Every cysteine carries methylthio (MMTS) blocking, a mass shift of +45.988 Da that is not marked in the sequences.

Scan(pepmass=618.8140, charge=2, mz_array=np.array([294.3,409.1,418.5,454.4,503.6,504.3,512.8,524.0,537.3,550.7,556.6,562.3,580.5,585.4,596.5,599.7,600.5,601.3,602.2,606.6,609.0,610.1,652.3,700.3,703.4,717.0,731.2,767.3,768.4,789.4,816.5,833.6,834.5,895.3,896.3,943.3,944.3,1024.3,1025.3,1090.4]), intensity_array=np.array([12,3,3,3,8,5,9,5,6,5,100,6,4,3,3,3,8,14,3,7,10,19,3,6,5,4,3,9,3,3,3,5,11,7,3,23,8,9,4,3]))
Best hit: LVEKDDQDFK, 90%
Mods: none
Monoisotopic mass: 1235.6034 Da
Intensity explained: 35%
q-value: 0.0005
Protein match: Uncharacterized protein (BEMITA_LOCUS5057, A0A9P0A6Y2)
Residues: 2403-2412
Organism: Bemisia tabaci
Observed mass: 1235.613 Da
Order not shown by the fragments: none
Peak annotations: y2 at 294.3, y3 at 409.1, y4 at 537.3, y5 at 652.3, y6 at 767.3, y7 at 895.3, y8 at 1024.3, y8^2+ at 512.8, y9^2+ at 562.3, b6 at 700.3, b8 at 943.3, b9 at 1090.4, y8-18^2+ at 503.6, y6 13C at 768.4, y7 13C at 896.3, b8 13C at 944.3, y8 13C at 1025.3

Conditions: This one is from Bemisia tabaci. Conditions of this sample: material: whole adult insects; medium: cotton seedlings. Peptides were produced with trypsin as the protease. The measurements were made on LTQ Orbitrap Velos. The fragment scans are low resolution (about ±0.5 m/z).